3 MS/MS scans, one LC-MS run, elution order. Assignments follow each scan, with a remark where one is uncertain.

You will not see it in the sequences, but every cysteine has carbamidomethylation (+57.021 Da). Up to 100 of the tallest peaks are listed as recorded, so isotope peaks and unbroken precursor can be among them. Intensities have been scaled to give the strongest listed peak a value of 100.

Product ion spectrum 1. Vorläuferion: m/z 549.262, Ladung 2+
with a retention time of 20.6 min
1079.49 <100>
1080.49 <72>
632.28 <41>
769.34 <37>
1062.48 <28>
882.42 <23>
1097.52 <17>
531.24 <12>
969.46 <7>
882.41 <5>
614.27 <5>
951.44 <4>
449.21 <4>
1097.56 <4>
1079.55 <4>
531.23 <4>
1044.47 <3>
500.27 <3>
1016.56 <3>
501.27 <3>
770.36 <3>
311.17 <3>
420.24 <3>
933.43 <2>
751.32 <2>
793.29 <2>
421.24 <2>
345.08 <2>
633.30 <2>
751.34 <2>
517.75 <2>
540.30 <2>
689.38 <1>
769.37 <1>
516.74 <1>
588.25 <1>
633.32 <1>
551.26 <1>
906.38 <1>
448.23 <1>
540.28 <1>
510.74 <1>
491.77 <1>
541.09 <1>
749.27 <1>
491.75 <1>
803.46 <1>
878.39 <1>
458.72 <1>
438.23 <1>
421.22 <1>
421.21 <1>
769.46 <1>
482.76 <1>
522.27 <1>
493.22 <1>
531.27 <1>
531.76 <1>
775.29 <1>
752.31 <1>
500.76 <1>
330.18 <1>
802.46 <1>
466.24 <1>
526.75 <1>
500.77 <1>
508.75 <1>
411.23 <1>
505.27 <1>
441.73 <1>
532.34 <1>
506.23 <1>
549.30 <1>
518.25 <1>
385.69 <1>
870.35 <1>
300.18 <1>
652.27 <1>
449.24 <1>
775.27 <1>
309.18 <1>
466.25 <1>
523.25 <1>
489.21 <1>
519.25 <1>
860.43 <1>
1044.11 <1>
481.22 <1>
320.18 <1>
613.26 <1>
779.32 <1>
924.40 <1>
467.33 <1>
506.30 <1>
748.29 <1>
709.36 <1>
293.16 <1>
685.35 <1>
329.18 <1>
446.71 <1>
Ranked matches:
1. QSLHTY(ph)LR: confident
Labelled peaks:
632.28: y_4
769.34: y_5
882.42: y_6
1097.52: parent
969.46: y_7
614.27: y_4-H2O
951.44: y_7-H2O
449.21: b_4-NH3
531.23: y_3
500.27: parent-H3PO4++
311.17: b_3-H2O
751.32: y_5-H2O
793.29: b_6-NH3
906.38: b_7-NH3
448.23: b_4-H2O
752.31: y_5-NH3
466.24: b_4
500.77: parent-H3PO4++ 13C
449.24: b_4-H2O 13C
329.18: b_3

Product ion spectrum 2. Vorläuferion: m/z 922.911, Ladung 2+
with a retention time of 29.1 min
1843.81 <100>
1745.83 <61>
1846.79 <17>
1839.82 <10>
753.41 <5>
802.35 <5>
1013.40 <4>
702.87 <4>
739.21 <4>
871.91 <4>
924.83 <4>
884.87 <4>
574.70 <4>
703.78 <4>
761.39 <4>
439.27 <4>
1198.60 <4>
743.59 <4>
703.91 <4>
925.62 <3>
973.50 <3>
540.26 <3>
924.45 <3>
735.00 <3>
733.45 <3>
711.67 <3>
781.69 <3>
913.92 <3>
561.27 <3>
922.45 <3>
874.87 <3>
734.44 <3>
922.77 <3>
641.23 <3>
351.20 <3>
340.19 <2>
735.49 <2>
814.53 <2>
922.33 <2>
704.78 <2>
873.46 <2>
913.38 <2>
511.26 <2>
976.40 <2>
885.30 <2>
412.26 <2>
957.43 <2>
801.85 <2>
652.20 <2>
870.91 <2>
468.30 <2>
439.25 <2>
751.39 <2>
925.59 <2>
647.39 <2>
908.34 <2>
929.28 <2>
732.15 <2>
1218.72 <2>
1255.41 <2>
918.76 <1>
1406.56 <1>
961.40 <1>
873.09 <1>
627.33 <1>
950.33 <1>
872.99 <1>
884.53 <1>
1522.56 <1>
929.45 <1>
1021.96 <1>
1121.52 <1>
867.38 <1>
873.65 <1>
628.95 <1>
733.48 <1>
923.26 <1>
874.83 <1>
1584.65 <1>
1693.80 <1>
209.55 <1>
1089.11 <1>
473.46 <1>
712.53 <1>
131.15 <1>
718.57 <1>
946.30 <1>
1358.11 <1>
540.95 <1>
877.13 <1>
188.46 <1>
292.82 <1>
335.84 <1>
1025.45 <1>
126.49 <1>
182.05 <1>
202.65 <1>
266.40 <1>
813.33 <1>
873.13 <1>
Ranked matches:
1. ELPVPGSAEEEPPS(ph)GGGR: tentative
2. ELPVPGS(ph)AEEEPPSGGGR: doubtful
The doubt is over which residue is modified.
Labelled peaks (first sequence):
703.78: y_14++
913.92: parent-H2O++
340.19: b_3
801.85: y_16++
439.25: b_4
751.39: b_8
1406.56: y_14
867.38: y_9-H3PO4
1584.65: y_16-H2O

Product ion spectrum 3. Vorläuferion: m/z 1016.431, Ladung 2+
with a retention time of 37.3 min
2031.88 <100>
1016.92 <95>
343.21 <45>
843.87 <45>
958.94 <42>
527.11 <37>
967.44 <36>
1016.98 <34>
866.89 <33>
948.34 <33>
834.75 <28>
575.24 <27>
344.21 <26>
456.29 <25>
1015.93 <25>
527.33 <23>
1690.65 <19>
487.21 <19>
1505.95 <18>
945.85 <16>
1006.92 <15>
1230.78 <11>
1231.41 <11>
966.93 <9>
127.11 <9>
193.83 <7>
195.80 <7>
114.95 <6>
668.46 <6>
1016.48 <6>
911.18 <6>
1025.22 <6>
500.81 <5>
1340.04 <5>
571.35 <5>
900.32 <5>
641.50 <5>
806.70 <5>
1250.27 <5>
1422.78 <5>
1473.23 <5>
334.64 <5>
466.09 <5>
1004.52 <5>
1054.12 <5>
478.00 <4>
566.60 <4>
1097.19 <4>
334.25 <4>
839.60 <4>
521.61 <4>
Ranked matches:
1. S(ph)EEEVESDDEYLALPAR: doubtful
2. SEEEVES(ph)DDEYLALPAR: doubtful
3. SEEEVESDDEY(ph)LALPAR: doubtful
The doubt is over which residue is modified.
Labelled peaks (first sequence):
343.21: y_3
967.44: parent-H3PO4++
456.29: y_4
527.33: y_5

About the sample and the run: Sample source (organism): Homo sapiens. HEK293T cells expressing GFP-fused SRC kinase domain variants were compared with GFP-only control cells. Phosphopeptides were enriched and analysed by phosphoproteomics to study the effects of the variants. Sample details: strain: HEK293T; material: cell lysate; extract: TiO2 phosphopeptide enrichment. Enzyme used for proteolysis: trypsin.